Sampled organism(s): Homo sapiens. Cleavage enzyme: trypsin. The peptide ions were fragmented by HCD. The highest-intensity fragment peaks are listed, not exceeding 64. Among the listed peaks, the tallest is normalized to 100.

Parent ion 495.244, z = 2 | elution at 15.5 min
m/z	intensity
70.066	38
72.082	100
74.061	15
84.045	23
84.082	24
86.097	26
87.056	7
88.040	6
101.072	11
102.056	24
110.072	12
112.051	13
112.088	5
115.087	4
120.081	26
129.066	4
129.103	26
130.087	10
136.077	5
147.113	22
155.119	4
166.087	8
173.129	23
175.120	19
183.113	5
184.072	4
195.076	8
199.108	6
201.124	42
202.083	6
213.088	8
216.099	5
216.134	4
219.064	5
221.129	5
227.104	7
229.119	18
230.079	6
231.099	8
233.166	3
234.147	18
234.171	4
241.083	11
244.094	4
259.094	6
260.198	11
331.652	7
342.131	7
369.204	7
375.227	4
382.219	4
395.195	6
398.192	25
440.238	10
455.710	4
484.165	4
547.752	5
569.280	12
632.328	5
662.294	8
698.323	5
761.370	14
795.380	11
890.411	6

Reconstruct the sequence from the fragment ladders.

The precursor appears at m/z 495.244 with charge 2+; its neutral mass is 988.473 Da.

Stepping through the y ions from the C-terminus, beginning from water plus a proton (19.018):
y1 147.113: +128.095 = K
y2 260.198: +113.085 = L/I
y3 375.227: +115.029 = D
y5 632.328: +257.101 = tentatively A + W, or C(+57.02) + P, or E + Q, order unknown
y6 761.370: +129.042 = E
y7 890.411: +129.041 = E
The last y ion falls 99.07 short of MH+, which corresponds to V

That gives VEE[257.101]DLK; these steps do not settle the rest. Any L could be I.

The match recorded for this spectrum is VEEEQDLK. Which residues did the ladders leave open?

EQ weighs 257.101, for the gap of 257.101.
Whole peptide: calculated 988.471 Da, measured 988.473.

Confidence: 99%
Matched peaks: 72.082 imm V, 84.045 imm E-H2O, 84.082 imm K-NH3, 86.097 imm L/I, 88.040 imm D, 101.072 imm Q, 102.056 imm E, 129.103 y1-H2O, 130.087 y1-NH3, 147.113 y1, 201.124 a2, 229.119 b2, 260.198 y2, 375.227 y3, 632.328 y5, 761.370 y6, 890.411 y7